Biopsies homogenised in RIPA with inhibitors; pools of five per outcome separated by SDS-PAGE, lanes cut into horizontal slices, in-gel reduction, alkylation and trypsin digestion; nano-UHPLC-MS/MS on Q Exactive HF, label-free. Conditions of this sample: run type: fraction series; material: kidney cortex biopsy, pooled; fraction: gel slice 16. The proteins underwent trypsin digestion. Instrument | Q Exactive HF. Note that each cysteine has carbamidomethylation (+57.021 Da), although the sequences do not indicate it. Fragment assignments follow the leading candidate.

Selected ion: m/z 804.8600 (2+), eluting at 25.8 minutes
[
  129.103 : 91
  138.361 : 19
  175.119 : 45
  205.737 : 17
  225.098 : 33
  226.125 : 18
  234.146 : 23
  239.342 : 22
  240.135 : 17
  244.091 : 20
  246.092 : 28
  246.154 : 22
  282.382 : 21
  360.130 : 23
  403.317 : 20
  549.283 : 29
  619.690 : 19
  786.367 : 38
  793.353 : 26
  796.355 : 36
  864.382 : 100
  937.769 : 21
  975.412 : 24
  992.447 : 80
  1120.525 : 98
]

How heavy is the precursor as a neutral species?
First m/z − 1.00728, then × 2: 1607.705 Da.

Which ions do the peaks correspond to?
* 864.382 = y(7)
* 1120.525 = y(9)
* 992.447 = y(8)
* 175.119 = y(1)
* 796.355 = precursor-NH3++
* 549.283 = y(4)
* 246.092 = b(2)
* 793.353 = y(6)
* 975.412 = y(8)-NH3
* 360.130 = b(3)
* 244.091 = int NE

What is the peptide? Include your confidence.
1) MNNEKQAEDCITR (prob. 0.99)